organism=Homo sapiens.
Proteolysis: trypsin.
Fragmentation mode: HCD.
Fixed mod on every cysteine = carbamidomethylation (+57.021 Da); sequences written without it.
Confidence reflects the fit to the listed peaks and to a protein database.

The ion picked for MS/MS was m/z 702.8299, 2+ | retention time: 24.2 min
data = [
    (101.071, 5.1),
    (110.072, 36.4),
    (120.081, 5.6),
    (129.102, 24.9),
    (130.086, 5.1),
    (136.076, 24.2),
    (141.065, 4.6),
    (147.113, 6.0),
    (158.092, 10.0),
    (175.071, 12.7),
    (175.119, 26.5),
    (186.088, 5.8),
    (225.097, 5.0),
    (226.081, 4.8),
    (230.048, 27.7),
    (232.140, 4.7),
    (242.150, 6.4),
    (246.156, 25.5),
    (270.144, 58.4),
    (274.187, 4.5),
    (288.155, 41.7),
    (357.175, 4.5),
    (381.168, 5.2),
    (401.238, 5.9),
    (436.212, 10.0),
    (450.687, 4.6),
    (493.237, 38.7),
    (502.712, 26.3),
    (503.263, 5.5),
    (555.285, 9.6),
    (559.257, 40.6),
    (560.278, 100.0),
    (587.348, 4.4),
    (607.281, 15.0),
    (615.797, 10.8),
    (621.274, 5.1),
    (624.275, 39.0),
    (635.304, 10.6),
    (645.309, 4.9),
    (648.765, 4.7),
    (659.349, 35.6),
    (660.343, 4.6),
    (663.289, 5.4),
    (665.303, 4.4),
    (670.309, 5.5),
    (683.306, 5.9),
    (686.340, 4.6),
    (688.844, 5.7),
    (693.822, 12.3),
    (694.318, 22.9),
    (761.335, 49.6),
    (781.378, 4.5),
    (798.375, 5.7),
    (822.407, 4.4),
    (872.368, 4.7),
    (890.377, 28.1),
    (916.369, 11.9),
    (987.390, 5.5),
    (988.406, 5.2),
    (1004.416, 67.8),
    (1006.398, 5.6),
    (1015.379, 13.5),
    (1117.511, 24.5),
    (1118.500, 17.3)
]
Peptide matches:
1) SSIINEHMGSSSR, almost certain
Modifications: none | Error: -0.8 ppm | Intensity explained: 58% | Bonds covered: 9 of 12 | Protein: Histone-lysine N-methyltransferase 2A (KMT2A, Q03164) | Position in protein: 2411-2423 | Organism: Homo sapiens | Order not fixed by the main ion series: none
What each peak is: 1004.416 -> y9; 270.144 -> b3-H2O; 761.335 -> y7; 288.155 -> b3; 559.257 -> y10++; 624.275 -> y6; 493.237 -> y5; 110.072 -> H immonium; 890.377 -> y8; 175.119 -> y1; 502.712 -> y9++; 1117.511 -> y10; 694.318 -> prec-NH3++; 607.281 -> y11-NH3++; 175.071 -> b2; 693.822 -> prec-H2O++; 615.797 -> y11++; 158.092 -> y1-NH3; 436.212 -> y4; 401.238 -> b4; 987.390 -> y9-NH3; 381.168 -> y7++; 872.368 -> y8-H2O; 781.378 -> b7; 357.175 -> INE internal